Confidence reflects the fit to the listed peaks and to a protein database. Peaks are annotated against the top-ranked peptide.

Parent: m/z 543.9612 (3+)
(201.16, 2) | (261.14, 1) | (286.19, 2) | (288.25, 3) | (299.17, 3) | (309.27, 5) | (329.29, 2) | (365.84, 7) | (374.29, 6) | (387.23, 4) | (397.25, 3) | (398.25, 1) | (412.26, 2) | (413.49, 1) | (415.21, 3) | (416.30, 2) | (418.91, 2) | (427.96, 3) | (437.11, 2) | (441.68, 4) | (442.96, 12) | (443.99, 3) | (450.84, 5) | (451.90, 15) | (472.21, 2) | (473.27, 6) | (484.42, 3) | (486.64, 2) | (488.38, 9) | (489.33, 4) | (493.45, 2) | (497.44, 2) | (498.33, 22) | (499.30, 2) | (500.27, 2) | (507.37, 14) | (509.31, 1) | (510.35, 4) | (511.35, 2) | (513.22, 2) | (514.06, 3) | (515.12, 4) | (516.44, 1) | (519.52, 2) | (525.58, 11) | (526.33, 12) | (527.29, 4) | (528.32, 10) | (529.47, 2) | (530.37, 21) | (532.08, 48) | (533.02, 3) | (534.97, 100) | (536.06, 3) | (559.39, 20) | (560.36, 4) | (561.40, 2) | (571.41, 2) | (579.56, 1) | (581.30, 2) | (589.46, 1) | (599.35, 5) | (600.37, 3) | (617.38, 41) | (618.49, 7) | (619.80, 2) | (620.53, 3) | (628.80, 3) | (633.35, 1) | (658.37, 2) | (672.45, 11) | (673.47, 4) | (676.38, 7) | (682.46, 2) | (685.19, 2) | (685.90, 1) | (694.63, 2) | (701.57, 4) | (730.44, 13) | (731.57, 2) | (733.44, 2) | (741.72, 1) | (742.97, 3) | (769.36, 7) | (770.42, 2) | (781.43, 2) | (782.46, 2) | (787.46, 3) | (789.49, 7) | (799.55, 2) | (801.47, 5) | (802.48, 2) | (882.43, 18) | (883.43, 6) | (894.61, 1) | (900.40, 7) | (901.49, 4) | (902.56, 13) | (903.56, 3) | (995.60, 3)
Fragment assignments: 374.29 -> y3+ +INK; 473.27 -> y4+ +V; 530.37 -> y5+ +G; 617.38 -> y6+ +S; 730.44 -> y7+ +L; 365.84 -> y7++; 701.57 -> y13++; 787.46 -> b7+; 900.40 -> b8+ +I; 450.84 -> b8++; 507.37 -> b9++ +L; 599.35 -> y6-H2O+; 526.33 -> b5-NH3+; 769.36 -> b7-H2O+; 882.43 -> b8-H2O+; 498.33 -> b9-H2O++; 527.29 -> b5-NH3+ isotope; 618.49 -> y6+ isotope; 731.57 -> y7+ isotope; 770.42 -> b7-H2O+ isotope; 901.49 -> b8+ isotope
Candidate peptides:
#1 EVEKGDEILSGVINK - 0.99
Modifications: none; Chemical formula: C70H120N18O26; Calculated mass: 1628.8621 Da; Mass error: -0.2 ppm; Bond coverage: 7 of 14; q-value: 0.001; Stretches of unproven order: E1-V2, E3-E7, I13-K15

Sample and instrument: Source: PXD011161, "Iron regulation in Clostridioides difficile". This one is from Clostridioides difficile 050-P50-2011. Conditions of this sample: material: cells (cytoplasmic proteome); genotype: wild type; treatment: low iron; dose: 0.2 µM iron; time: exponential growth phase; medium: Clostridium difficile minimal medium (CDMM). Digestion: trypsin. The measurements used LTQ Orbitrap Elite as the mass spectrometer and CID for fragmentation. MS2 resolution: low (0.5 m/z tolerance).